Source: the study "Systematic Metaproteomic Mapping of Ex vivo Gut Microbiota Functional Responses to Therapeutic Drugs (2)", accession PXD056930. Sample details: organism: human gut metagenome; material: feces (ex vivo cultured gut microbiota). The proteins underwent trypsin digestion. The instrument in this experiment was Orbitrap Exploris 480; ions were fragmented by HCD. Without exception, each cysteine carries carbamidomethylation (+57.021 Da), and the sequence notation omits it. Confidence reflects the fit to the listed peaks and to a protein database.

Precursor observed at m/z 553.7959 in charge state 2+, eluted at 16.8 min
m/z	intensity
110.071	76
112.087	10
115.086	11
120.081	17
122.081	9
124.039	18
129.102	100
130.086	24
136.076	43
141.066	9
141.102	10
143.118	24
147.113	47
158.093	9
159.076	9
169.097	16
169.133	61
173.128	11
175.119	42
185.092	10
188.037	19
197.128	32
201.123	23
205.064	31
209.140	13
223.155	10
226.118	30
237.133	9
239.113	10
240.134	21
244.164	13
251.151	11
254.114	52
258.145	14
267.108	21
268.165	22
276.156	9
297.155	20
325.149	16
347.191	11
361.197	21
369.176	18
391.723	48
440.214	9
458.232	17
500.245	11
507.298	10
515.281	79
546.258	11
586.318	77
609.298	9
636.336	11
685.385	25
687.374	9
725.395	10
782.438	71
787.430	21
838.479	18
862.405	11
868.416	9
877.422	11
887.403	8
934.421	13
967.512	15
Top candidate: (pyro)-QAAAPVAPAAEK (prob. 99%)
Modified residues: cyclisation to pyroglutamate on the N-terminus; Chemical formula: C49H79N13O16; Calculated mass: 1105.5768 Da; Precursor mass error: +0.4 ppm; Explained intensity: 46%; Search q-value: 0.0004; Precursor neutral mass: 1105.577 Da
Fragment annotation: y1+ = 147.113, y2+ = 276.156, y3+ = 347.191, y5+ = 515.281, y6+ = 586.318, y7+ = 685.385, y8+ = 782.438, y8++ = 391.723, b3+ = 254.114, b4+ = 325.149, y1-H2O+ = 129.102, y1-NH3+ = 130.086, y2-H2O+ = 258.145, a3+ = 226.118, a4+ = 297.155, internal-AAP = 240.134, internal-APV = 268.165, internal-PAAE = 369.176